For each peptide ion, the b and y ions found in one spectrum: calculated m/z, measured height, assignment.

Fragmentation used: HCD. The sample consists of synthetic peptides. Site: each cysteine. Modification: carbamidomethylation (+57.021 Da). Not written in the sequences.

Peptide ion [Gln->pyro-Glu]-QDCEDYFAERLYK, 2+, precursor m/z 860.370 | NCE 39
147.113 27 y1
227.066 37 b2
310.176 17 y2
387.097 100 b3
516.139 23 b4
579.361 18 y4
631.166 32 b5
667.325 11 y10++
708.404 13 y5
779.441 55 y6
794.230 4 b6
926.509 58 y7
1089.573 39 y8
1204.600 23 y9
1297.479 11 b10
1333.642 9 y10

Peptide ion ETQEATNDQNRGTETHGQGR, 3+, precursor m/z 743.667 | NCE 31
175.119 1 y1
231.098 4 b2
232.140 1 y2
277.643 4 y5++
328.167 5 y6++
359.156 6 b3
417.220 9 y4
488.199 4 b4
549.774 3 y10++
554.279 5 y5
559.236 2 b5
606.795 5 y11++
670.824 31 y12++
728.338 16 y13++
784.370 3 y7
785.359 40 y14++
835.883 92 y15++
871.402 100 y16++
935.923 74 y17++
942.439 3 y9
999.952 26 y18++
1050.476 1 y19++

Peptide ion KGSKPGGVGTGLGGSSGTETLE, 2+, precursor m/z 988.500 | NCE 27
148.060 4 y1
186.124 2 b2
261.145 11 y2
273.156 6 b3
362.192 7 y3
401.251 43 b4
491.235 4 y4
498.303 2 b5
555.325 4 b6
592.282 2 y5
612.346 4 b7
620.836 3 b15++
649.304 3 y6
664.352 4 b16++
692.863 5 b17++
711.415 19 b8
736.336 4 y7
743.386 16 b18++
768.436 6 b9
807.908 56 b19++
823.368 2 y8
858.432 85 b20++
869.484 9 b10
880.389 2 y9
895.942 2 y20++
914.974 100 b21++
924.453 9 y21++
926.505 4 b11
937.411 6 y10
1039.589 21 b12
1050.495 2 y11
1096.611 8 b13
1107.516 2 y12
1153.632 5 b14
1240.664 6 b15
1265.586 3 y14
1327.696 4 b16
1384.718 2 b17

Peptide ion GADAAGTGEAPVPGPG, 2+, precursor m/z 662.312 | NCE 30
173.092 56 y2
230.114 19 y3
244.093 3 b3
315.130 4 b4
327.166 100 y4
386.167 4 b5
426.235 1 y5
523.287 3 y6
544.236 2 b7
594.325 3 y7
730.300 3 b9
801.337 7 b10
898.390 2 b11
938.458 1 y11
997.458 8 b12
1151.533 2 b14

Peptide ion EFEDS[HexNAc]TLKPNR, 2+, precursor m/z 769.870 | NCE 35
175.119 17 y1
277.118 11 b2
386.215 100 y3
514.310 42 y4
627.394 25 y5
728.441 20 y6

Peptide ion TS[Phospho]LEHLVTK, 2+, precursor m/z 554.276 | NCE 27
147.113 60 y1
248.160 100 y2
269.053 13 b2
347.229 36 y3
363.711 5 y6++
420.253 28 y7++
460.313 28 y4
503.752 14 y8++
597.372 71 y5
648.239 3 b5
726.414 84 y6
761.323 5 b6
839.499 26 y7
860.391 9 b7
961.439 2 b8

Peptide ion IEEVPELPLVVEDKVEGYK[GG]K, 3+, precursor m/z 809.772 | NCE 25
243.134 12 b2
372.177 23 b3
471.245 10 b4
609.336 1 y4
738.378 1 y5
809.446 36 y13++
810.424 7 b7
865.988 3 y14++
930.509 2 y15++
979.036 100 y16++
1028.570 8 y17++
1093.091 14 y18++
1157.612 4 y19++
1308.679 2 y10
1617.885 2 y13